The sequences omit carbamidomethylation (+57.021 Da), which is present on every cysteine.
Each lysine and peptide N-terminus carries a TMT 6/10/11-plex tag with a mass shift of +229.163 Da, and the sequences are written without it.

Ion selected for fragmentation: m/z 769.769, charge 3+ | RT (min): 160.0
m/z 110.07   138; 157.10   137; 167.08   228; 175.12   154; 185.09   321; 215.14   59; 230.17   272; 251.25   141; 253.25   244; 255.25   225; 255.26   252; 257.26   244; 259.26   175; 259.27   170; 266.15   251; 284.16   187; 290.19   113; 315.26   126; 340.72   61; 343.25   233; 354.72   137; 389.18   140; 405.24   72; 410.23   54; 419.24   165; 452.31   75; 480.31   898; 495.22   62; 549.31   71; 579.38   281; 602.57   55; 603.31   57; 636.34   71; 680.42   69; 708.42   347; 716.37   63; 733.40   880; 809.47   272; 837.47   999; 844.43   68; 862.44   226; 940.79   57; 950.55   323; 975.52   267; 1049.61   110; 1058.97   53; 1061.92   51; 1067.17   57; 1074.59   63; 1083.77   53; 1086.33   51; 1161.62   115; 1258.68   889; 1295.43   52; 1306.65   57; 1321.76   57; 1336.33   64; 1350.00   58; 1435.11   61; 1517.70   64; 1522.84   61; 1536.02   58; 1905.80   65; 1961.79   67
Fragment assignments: 175.12 y1 +R, 549.31 y5, 636.34 y6 +S, 733.40 y7 +P, 862.44 y8 +E, 975.52 y9 +I, 1074.59 y10 +V, 1161.62 y11 +S, 1258.68 y12 +P, 343.25 b1 +L, 480.31 b2 +H, 579.38 b3 +V, 290.19 b3^2+, 708.42 b4 +E, 354.72 b4^2+, 837.47 b5 +E, 419.24 b5^2+, 950.55 b6 +I, 1049.61 b7 +V, 716.37 y7-NH3, 844.43 y8-H2O, 410.23 b5-H2O^2+, 315.26 a1, 452.31 a2, 680.42 a4, 809.47 a5, 157.10 int. PS-CO, 167.08 int. PS-H2O, 185.09 int. PS, 266.15 int. VPS-H2O, 284.16 int. VPS, 389.18 int. PSFG, 495.22 int. HVEE, 110.07 H immonium, 230.17 tag ion
Top candidate: LHVEEIVPSVIEPSFGIGR [0.99]
PTMs: only the fixed ones
Monoisotopic mass: 2306.2837 Da
Explained intensity: 76%
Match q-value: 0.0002
Organism: Mytilus galloprovincialis
Neutral mass: 2306.285 Da
Stretches of unproven order: F15-G18

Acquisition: Sample organism: Mytilus galloprovincialis. Cleaved with trypsin. The instrument was LTQ Orbitrap Elite.